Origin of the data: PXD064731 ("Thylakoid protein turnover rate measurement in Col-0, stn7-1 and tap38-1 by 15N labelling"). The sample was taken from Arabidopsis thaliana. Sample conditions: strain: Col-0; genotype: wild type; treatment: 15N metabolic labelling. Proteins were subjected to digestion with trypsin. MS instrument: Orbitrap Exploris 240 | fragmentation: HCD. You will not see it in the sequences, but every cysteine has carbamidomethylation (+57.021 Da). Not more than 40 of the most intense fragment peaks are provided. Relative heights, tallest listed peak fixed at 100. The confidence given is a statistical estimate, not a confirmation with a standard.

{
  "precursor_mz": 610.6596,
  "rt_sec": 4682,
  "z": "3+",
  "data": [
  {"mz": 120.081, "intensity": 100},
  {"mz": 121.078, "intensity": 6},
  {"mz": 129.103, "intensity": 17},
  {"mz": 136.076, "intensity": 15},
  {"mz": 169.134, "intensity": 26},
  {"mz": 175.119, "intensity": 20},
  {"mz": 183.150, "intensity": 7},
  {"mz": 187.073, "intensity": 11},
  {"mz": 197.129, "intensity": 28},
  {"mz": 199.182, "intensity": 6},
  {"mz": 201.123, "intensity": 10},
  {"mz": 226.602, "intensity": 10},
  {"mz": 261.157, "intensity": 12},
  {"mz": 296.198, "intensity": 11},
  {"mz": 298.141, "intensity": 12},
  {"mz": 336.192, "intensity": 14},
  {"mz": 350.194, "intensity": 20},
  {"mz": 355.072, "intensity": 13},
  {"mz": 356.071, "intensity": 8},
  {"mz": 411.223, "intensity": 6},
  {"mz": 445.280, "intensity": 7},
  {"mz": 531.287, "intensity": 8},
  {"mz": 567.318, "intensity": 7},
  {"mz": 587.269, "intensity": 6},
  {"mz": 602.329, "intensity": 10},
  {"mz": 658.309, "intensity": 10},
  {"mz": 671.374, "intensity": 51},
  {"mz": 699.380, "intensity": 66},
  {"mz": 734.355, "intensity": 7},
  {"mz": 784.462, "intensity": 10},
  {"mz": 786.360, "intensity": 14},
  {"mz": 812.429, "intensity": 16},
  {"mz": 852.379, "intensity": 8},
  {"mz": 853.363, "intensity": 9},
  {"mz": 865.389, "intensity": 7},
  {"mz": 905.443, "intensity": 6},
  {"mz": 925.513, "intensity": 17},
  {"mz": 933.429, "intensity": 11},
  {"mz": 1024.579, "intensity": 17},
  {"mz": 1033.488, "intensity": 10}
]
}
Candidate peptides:
#1 [Formyl]-WAMLGAAGFIIPEALNK	0.85
Mods: formylation on the N-terminus
Molecular formula: C86H132N20O22S
Precursor mass error: +1.3 ppm
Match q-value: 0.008
Observed mass: 1828.957 Da
Matched peaks:
120.081	imm(F)
129.103	y1-H2O
261.157	y2
298.141	PEA internal
336.192	y6^2
411.223	IPEA internal
445.280	y4
587.269	b5
658.309	b6
671.374	y6
784.462	y7
786.360	b8
905.443	a9
933.429	b9